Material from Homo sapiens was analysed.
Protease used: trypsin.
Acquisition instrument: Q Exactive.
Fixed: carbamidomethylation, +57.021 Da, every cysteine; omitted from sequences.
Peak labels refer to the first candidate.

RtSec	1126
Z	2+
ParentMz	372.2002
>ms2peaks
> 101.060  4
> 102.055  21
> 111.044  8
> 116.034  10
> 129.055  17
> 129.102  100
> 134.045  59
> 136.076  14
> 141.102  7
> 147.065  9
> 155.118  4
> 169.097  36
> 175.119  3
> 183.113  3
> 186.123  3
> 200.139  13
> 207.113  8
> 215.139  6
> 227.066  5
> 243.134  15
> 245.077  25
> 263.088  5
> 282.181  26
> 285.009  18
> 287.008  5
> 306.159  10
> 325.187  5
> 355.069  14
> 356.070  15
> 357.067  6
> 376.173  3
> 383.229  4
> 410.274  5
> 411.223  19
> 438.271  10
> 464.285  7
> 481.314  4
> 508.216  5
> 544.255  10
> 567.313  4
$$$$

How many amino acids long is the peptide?
Residue count: 7.

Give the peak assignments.
102.055: E immonium, 116.034: y1-H2O+, 134.045: y1+, 183.113: b2-NH3+, 200.139: b2+, 245.077: y2-H2O+, 263.088: y2+, 282.181: int(PAL), 376.173: y3+, 410.274: int(KPAL), 411.223: int(PALE), 464.285: b5-NH3+, 481.314: b5+, 544.255: y5+

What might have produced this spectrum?
AKPALED [fairly confident, 95%]